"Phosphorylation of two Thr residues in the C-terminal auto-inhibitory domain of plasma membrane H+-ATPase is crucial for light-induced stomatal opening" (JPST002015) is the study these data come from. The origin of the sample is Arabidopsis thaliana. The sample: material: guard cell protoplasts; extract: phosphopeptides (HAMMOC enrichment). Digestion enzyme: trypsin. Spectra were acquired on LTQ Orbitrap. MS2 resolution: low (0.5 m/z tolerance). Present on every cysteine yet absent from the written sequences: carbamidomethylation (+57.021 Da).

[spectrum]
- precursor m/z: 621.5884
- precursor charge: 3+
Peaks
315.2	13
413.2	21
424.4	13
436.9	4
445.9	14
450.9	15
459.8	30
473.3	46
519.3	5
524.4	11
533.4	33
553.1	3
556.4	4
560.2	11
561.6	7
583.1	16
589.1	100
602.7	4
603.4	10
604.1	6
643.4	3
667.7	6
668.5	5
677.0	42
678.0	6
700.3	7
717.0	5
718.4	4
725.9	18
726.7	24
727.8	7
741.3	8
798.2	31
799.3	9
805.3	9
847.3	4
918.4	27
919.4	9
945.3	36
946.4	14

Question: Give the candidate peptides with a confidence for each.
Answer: {"FRDPSDSIFGT[+79.9663]FGT[+79.9663]R": "99%"}

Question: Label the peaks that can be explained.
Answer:
y3 413.2
y4 560.2
y5 741.3
y6 798.2
y7 945.3
y7^2+ 473.3
b6 718.4
b7 805.3
b8 918.4
b8^2+ 459.8
b9^2+ 533.4
b12^2+ 725.9
y3-H3PO4 315.2
y7-H3PO4 847.3
y7-H3PO4^2+ 424.4
b8-H2O^2+ 450.9
b12-H3PO4^2+ 677.0
y9-H3PO4^2+ or b9-H2O^2+ 524.4
b5 or b11-H3PO4^2+ 603.4
precursor-H3PO4^3+ 589.1
y6 isotope 799.3
b8 isotope 919.4
y7 isotope 946.4

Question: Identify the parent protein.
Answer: Exocyst complex component SEC15B (SEC15B, F4JHH5), residues 751 to 765; it is shared, with other genes numbering 2.

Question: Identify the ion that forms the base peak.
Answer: That's precursor-H3PO4^3+ at m/z 589.1, in other words the whole peptide after loss of phosphoric acid.